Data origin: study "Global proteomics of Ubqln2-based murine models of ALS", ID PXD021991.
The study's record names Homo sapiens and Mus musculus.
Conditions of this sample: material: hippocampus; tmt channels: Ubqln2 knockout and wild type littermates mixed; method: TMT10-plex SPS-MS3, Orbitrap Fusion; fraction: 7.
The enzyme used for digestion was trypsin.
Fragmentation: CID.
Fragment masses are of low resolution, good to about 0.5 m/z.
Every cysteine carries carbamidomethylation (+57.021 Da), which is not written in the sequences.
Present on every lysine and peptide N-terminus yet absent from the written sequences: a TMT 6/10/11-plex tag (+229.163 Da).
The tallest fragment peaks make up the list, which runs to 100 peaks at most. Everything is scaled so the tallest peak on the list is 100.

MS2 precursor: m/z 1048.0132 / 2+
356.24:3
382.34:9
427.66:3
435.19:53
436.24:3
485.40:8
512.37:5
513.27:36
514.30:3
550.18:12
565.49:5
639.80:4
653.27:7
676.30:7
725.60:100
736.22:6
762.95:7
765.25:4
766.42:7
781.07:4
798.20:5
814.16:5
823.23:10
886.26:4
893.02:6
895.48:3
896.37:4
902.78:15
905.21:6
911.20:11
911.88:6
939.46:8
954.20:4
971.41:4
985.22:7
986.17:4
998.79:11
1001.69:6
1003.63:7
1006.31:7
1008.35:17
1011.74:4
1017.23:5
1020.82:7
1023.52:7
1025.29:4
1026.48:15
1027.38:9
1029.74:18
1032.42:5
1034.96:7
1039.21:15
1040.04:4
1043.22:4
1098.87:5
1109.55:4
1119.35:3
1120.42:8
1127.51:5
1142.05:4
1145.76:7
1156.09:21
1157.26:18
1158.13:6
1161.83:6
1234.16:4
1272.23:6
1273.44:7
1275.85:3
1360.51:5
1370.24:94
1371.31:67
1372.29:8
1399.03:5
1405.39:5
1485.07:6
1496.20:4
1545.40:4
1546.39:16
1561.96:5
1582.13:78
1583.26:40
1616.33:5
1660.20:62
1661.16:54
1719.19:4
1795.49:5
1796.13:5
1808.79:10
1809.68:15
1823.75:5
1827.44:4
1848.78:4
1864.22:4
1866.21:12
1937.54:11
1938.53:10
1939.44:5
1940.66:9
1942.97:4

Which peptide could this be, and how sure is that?
GPEPDTIIGYSGEDYPR
Estimated confidence: firm, 99%

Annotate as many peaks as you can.
b5 at 725.60 | y12 at 1370.24 | y12+i at 1371.31 | y3 at 435.19 | b3 at 513.27 | y9-NH3 at 1026.48 | parent-H2O^2 at 1039.21 | y4 at 550.18 | y16 at 1808.79 | y7 at 823.23 | y9-NH3+i at 1027.38 | a3 at 485.40 | b7 at 939.46 | y6 at 736.22 | b15 at 1823.75 | b9 at 1109.55 | a2 at 356.24 | b3+i at 514.30 | y3+i at 436.24